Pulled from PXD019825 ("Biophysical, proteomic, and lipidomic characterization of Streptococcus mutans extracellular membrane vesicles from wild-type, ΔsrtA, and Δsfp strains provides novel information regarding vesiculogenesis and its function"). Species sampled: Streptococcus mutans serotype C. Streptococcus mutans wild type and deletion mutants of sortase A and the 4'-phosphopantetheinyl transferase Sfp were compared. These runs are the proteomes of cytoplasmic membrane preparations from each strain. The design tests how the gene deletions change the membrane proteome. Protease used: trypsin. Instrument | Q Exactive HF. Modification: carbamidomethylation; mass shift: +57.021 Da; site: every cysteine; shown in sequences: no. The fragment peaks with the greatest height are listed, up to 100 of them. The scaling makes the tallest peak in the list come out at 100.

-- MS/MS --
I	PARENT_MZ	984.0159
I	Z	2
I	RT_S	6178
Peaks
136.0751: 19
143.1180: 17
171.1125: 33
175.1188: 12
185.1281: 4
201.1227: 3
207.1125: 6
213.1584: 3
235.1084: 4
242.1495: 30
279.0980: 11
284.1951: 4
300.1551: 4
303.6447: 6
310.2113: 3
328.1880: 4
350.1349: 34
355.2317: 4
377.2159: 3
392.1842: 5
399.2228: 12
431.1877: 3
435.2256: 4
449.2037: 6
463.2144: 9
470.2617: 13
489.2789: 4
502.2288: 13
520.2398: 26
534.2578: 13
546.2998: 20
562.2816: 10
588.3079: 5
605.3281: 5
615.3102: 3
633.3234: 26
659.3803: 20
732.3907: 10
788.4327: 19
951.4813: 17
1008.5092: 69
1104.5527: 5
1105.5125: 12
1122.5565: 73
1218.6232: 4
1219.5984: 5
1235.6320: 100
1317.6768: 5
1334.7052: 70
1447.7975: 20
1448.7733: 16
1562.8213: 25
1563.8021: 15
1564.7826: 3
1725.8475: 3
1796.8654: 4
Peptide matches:
* AVAYDIVLNGYELGGGSLR: 99%
Mods: none | Precursor error: +0.6 ppm | Backbone bonds with an ion: 14 of 18 | Protein match: Aspartate--tRNA ligase 2 (aspS2, Q8DRV9) | Position in protein: 466-484 | Protein's organism: Streptococcus mutans | Order taken from the database: A1-V2, G15-L18
Ions assigned: Imm-Y at 136.0751; a2 at 143.1180; b2 at 171.1125; y1 at 175.1188; int SL at 201.1227; int AY-CO at 207.1125; int IV at 213.1584; int AY at 235.1084; b3 at 242.1495; int YD at 279.0980; int ELG at 300.1551; int DIV at 328.1880; int AYD at 350.1349; int YDI at 392.1842; int VAYD at 449.2037; int AYDI at 463.2144; y5 at 489.2789; b5-H2O at 502.2288; b5 at 520.2398; y6 at 546.2998; a6 at 605.3281; b6-H2O at 615.3102; b6 at 633.3234; y7 at 659.3803; b7 at 732.3907; y8 at 788.4327; y9 at 951.4813; y10 at 1008.5092; y11-H2O at 1104.5527; y11-NH3 at 1105.5125; y11 at 1122.5565; y12-NH3 at 1218.6232; y12 at 1235.6320; y13-NH3 at 1317.6768; y13 at 1334.7052; y14 at 1447.7975; y15 at 1562.8213